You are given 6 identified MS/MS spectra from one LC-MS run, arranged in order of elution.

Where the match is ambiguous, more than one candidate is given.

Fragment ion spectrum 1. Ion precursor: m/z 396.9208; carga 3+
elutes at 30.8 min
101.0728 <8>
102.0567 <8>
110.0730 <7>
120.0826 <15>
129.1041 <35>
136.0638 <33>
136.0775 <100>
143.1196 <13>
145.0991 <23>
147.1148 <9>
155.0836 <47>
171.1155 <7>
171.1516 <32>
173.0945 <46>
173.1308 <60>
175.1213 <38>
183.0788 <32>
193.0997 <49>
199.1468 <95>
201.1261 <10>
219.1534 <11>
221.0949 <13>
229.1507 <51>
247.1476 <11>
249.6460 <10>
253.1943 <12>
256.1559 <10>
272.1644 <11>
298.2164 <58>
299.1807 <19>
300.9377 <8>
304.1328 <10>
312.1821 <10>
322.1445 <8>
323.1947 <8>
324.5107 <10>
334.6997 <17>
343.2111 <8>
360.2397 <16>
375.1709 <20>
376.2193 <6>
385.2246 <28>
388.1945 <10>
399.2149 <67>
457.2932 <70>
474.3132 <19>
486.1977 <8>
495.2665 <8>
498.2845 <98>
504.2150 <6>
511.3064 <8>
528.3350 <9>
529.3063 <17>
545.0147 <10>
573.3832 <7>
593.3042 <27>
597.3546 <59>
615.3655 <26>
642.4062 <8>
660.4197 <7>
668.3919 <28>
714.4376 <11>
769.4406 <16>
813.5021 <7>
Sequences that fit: {"KFVVVSAPGKR isolated at M+1": "99%"}
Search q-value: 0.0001
Peak labels: 120.08: F immonium, 175.12: y(1), 229.15: y(4)^2, 256.16: y(5)-NH3^2, 298.22: int. VVV, 299.18: y(6)-H2O^2, 343.21: y(3)-NH3, 360.24: y(3), 457.29: y(4), 474.31: b(4), 511.31: y(5)-NH3, 528.34: y(5), 573.38: b(5), 597.35: y(6)-H2O, 615.37: y(6), 642.41: b(6)-H2O, 660.42: b(6), 714.44: y(7), 813.50: y(8)

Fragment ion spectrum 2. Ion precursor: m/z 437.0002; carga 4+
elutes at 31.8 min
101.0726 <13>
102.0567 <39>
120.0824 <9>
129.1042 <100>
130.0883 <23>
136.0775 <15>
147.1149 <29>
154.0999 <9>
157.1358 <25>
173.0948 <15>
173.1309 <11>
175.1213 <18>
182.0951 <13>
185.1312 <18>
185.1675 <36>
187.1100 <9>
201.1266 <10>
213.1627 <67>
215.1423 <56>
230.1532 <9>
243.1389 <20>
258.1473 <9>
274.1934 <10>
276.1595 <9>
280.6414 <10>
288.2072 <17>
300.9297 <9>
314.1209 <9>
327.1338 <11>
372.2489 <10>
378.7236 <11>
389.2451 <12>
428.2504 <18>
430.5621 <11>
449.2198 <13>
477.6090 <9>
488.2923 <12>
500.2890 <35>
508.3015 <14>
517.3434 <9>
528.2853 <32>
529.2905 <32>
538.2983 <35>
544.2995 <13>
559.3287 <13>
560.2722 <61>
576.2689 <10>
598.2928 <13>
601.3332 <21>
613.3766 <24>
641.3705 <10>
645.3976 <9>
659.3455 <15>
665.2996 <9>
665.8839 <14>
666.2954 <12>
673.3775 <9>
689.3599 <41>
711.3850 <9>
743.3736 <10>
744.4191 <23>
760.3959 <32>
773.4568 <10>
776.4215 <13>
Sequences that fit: {"LEATKADLEQQKLEK isolated at M+1": "99%"}
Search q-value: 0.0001
Peak labels: 101.07: Q immonium, 102.06: E immonium, 129.10: y(1)-H2O, 130.09: y(1)-NH3, 147.11: y(1), 215.14: a(2), 243.14: b(2), 258.15: y(2)-H2O, 276.16: y(2), 378.72: y(6)-NH3^2, 389.25: y(3), 477.61: y(12)^3, 508.30: y(8)^2, 517.34: y(4), 544.30: y(14)^3, 601.33: y(10)^2, 645.40: y(5), 711.39: b(7)-H2O, 773.46: y(6)

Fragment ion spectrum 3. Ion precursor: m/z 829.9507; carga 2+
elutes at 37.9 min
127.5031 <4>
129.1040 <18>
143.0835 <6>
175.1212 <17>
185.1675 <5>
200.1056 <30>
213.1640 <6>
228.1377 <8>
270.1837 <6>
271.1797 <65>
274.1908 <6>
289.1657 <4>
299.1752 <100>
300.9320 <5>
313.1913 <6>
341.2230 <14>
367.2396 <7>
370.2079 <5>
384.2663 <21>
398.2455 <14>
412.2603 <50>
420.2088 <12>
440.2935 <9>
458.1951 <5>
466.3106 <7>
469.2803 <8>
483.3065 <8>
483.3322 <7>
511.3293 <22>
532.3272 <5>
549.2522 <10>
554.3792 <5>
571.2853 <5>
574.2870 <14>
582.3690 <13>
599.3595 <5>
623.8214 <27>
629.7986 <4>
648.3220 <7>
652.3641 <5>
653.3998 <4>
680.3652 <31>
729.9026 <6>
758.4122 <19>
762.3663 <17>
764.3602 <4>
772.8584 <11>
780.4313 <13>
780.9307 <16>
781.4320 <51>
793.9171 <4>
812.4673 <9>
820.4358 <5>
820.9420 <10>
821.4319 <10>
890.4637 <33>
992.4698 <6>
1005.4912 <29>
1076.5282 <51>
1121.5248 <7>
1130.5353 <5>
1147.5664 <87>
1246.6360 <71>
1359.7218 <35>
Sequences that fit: {"AAGVIVAADKNVEMNR isolated at M+1": "99%"}
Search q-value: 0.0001
Peak labels: 143.08: b(2), 175.12: y(1), 185.17: int. VI-CO, 200.11: b(3), 213.16: int. VI, 228.14: int. AGV, 270.18: int. GVI, 271.18: a(4), 289.17: y(2), 299.18: b(4), 341.22: int. AGVI, 384.27: a(5), 412.26: b(5), 420.21: y(3), 483.33: a(6), 511.33: b(6), 549.25: y(4), 574.29: y(10)^2, 582.37: b(7), 623.82: y(11)^2, 648.32: y(5), 680.37: y(12)^2, 729.90: y(13)^2, 758.41: y(14)^2, 762.37: y(6), 820.44: precursor-H2O^2, 820.94: precursor-NH3^2, 890.46: y(7), 1005.49: y(8), 1076.53: y(9), 1130.54: y(10)-NH3, 1147.57: y(10), 1246.64: y(11), 1359.72: y(12)

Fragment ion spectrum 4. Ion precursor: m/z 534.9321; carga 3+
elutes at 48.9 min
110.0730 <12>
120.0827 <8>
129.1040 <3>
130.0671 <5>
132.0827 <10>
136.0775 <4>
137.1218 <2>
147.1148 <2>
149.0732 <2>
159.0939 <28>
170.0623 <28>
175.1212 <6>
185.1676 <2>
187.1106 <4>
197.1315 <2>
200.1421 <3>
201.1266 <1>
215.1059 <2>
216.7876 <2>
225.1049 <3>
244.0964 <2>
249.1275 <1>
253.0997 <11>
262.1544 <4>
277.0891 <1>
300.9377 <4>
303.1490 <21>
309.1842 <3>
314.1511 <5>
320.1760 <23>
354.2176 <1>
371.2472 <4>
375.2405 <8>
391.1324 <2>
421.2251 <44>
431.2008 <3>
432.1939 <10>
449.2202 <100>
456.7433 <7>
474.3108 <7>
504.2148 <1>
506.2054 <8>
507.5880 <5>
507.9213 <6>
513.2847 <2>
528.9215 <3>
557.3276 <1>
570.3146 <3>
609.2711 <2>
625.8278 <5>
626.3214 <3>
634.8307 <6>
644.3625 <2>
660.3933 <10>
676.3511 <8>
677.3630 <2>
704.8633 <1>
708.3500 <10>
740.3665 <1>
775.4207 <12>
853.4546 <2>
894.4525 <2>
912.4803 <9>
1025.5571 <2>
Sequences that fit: {"WM(+15.99)ENIHDWVISR isolated at M+1": "99%"}
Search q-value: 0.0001
Peak labels: 110.07: H immonium, 159.09: W immonium, 175.12: y(1), 262.15: y(2), 375.24: y(3), 391.13: int. M(+15.99)EN, 456.74: y(7)^2, 474.31: y(4), 504.21: int. M(+15.99)ENI, 513.28: y(8)^2, 528.92: precursor-NH3^3, 570.31: y(9)^2, 625.83: y(10)-H2O^2, 626.32: y(10)-NH3^2, 634.83: y(10)^2, 660.39: y(5), 676.35: y(11)-CH4SO^2, 708.35: y(11)^2, 775.42: y(6), 912.48: y(7), 1025.56: y(8)

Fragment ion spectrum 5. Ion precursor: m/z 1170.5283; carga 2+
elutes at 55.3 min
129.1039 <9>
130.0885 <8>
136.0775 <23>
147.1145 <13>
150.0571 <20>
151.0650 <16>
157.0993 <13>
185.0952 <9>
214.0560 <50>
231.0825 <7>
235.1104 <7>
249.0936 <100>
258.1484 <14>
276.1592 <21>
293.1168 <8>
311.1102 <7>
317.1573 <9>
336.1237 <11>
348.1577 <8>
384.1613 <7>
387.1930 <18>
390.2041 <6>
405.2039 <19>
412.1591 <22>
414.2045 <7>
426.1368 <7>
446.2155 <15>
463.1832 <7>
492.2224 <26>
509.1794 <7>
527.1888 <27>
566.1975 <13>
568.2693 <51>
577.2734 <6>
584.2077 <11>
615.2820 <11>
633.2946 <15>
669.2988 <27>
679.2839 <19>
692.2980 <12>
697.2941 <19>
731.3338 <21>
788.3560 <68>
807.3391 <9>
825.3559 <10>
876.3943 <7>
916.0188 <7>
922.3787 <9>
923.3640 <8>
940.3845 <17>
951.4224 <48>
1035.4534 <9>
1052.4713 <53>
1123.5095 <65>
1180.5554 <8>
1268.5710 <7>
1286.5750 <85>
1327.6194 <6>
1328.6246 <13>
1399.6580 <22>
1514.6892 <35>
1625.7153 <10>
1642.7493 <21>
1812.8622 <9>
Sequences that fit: {"TM(+15.99)YDGLQDIYATYGYYEEK isolated at M+1": "99%"}
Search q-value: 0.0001
Peak labels: 129.10: y(1)-H2O, 130.09: y(1)-NH3, 136.08: Y immonium, 147.11: y(1), 185.10: b(2)-CH4SO, 231.08: b(2)-H2O, 235.11: int. YA, 249.09: b(2), 258.15: y(2)-H2O, 276.16: y(2), 293.12: int. YE, 311.11: int. M(+15.99)Y, 336.12: int. YDG, 348.16: b(3)-CH4SO, 384.16: a(3), 387.19: y(3)-H2O, 405.20: y(3), 412.16: b(3), 414.20: int. DGLQ, 426.14: int. M(+15.99)YD, 509.18: b(4)-H2O, 527.19: b(4), 566.20: b(5)-H2O, 568.27: y(4), 584.21: b(5), 633.29: b(6)-CH4SO, 669.30: a(6), 679.28: b(6)-H2O, 697.29: b(6), 731.33: y(5), 788.36: y(6), 807.34: b(7)-H2O, 825.36: b(7), 922.38: b(8)-H2O, 923.36: b(8)-NH3, 940.38: b(8), 951.42: y(7), 1035.45: b(9)-H2O, 1052.47: y(8), 1123.51: y(9), 1268.57: y(10)-H2O, 1286.58: y(10), 1399.66: y(11), 1514.69: y(12), 1625.72: y(13)-NH3, 1642.75: y(13), 1812.86: y(15)

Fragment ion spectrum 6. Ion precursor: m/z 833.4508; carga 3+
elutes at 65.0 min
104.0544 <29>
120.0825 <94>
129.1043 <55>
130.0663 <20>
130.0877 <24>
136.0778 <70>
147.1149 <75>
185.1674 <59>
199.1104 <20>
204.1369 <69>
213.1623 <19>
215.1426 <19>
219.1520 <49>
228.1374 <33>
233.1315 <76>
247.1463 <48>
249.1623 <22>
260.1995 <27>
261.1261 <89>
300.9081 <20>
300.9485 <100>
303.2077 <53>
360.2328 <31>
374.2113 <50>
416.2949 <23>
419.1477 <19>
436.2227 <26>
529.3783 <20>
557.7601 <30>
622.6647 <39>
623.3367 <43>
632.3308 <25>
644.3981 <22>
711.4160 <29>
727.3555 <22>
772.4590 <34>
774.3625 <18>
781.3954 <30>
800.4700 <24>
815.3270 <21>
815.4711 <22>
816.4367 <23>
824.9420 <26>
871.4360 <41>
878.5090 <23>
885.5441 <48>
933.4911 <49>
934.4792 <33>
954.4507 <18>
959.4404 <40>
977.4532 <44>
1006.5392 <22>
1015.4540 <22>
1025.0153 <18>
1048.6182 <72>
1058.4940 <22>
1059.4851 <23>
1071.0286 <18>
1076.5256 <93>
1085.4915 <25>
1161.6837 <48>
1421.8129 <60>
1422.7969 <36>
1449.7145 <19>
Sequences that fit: {"KQIMMEDTVPYLYLQDLIVGK isolated at M+1": "99%"}
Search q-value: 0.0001
Peak labels: 104.05: M immonium, 129.10: y(1)-H2O, 130.09: y(1)-NH3, 136.08: Y immonium, 147.11: y(1), 185.17: int. IV-CO, 204.14: y(2), 213.16: int. IV, 233.13: int. PY-CO, 261.13: int. PY, 303.21: y(3), 374.21: int. PYL, 416.29: y(4), 529.38: y(5), 632.33: b(5), 644.40: y(6), 711.42: y(12)^2, 772.46: y(7), 885.54: y(8), 933.49: y(16)^2, 959.44: b(8)-H2O, 977.45: b(8), 1048.62: y(9), 1058.49: b(9)-H2O, 1059.49: b(9)-NH3, 1076.53: b(9), 1161.68: y(10), 1421.81: y(12), 1449.71: b(12)

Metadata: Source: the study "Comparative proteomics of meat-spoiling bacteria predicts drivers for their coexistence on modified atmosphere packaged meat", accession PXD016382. Five meat-spoiling bacteria (Brochothrix thermosphacta and four lactic acid bacteria of the genera Carnobacterium and Leuconostoc) were grown in a meat simulation medium under constant aeration with air, 100% N2, 30% CO2/70% O2 or 30% CO2/70% N2. The study asks how oxygen and carbon dioxide reshape each species' proteome, using label-free quantitative proteomics of exponential-phase cells from triplicate cultures. Experimental condition: material: bacterial cells; medium: meat simulation medium; time: exponential growth phase. Proteins were proteolysed with trypsin. Mass spectrometer: Q Exactive HF-X. Fragmentation method: HCD.